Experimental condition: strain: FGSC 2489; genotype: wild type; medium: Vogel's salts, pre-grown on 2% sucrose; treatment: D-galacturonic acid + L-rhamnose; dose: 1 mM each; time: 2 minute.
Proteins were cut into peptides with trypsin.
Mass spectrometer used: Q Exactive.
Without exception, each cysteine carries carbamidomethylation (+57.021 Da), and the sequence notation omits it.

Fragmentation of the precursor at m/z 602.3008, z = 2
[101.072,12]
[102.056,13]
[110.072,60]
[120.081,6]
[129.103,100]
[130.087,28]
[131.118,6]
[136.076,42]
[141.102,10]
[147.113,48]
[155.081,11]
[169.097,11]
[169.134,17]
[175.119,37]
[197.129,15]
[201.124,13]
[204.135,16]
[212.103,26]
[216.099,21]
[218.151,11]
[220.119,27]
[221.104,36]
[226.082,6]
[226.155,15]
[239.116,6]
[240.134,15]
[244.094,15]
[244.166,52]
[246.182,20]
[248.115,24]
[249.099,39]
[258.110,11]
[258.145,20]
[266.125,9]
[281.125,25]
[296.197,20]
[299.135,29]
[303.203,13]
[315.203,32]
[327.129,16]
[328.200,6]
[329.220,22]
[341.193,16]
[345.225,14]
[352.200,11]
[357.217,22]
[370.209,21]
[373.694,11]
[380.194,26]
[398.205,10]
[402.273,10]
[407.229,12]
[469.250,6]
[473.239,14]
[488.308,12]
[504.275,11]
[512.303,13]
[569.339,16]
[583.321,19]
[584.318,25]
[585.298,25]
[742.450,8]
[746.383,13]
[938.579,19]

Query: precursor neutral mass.
That works out to 1202.587 Da: (m/z − 1.00728) × 2.

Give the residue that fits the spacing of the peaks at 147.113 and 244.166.
That is a gap of 97.053, so it matches proline (P) (residue mass 97.053).

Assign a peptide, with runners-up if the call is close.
{"NETIHTTYPK": "99%"}

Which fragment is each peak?
- 129.103: y1-H2O
- 110.072: imm. H
- 244.166: y2
- 147.113: y1
- 136.076: imm. Y
- 130.087: y1-NH3
- 216.099: a2
- 327.129: b3-H2O
- 226.155: y2-H2O
- 244.094: b2
- 102.056: imm. E
- 746.383: y6
- 407.229: y3
- 352.200: int. TIH
- 373.694: y6++
- 226.082: b2-H2O

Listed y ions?
y1, y2, y3 and y6.

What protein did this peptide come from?
Large ribosomal subunit protein bL17m (mrpl8, Q1K8C8), residues 32 to 41.

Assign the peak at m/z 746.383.
Ion: y6. m/z: 746.383. Corresponds to the last 6 residues (HTTYPK), charge 1+.

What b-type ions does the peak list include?
b2.